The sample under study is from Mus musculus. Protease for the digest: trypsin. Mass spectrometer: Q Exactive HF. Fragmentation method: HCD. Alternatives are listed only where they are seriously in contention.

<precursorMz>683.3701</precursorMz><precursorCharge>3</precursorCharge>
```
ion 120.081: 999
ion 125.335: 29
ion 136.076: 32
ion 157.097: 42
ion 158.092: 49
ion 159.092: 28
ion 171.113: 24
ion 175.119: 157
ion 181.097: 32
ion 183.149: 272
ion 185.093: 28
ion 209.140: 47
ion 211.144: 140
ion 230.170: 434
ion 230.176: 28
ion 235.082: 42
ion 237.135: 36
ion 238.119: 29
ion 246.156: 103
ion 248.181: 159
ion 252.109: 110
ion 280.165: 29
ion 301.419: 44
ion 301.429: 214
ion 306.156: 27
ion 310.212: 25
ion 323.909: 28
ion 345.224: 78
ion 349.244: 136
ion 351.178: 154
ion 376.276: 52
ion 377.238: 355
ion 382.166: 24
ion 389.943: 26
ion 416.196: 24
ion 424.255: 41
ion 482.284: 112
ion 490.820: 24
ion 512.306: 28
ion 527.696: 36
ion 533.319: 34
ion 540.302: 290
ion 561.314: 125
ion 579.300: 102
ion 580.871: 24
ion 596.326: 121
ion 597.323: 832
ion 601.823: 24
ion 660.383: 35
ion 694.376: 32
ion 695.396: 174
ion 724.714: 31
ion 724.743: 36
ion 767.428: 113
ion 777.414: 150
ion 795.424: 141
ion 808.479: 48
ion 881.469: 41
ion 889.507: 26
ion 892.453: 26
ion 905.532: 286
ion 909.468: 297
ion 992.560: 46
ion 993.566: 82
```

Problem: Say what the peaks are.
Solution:
175.119  y1
246.156  y2
345.224  y3
482.284  y4
596.326  y5
695.396  y6
808.479  y7
905.532  y8
992.560  y9
377.238  b1
540.302  b2
597.323  b3
694.376  b4
795.424  b5
909.468  b6
158.092  y1-NH3
579.300  y5-NH3
561.314  y10-H2O++
777.414  b5-H2O
349.244  a1
512.306  a2
767.428  a5
881.469  a6
157.097  SP-CO internal
171.113  VA internal
183.149  PI-CO internal
185.093  SP internal
209.140  HV-CO internal
211.144  PI internal
237.135  HV internal
252.109  NH internal
310.212  PIV internal
351.178  VNH internal
424.255  PIVN internal
660.383  PIVNHV internal
120.081  F immonium
136.076  Y immonium
230.170  tag ion

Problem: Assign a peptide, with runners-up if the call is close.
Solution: {"(tmt)-FYGPTNFSPIVNHVAR": "secure"}

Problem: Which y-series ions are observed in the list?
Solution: y1, y2, y3, y4, y5, y6, y7, y8 and y9.

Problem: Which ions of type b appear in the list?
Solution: b1, b2, b3, b4, b5 and b6.

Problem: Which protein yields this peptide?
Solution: Copine-2 (Cpne2, P59108), residues 407 to 422.

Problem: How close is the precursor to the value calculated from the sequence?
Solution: m/z (calc) = 683.3687; error = +2.1 ppm.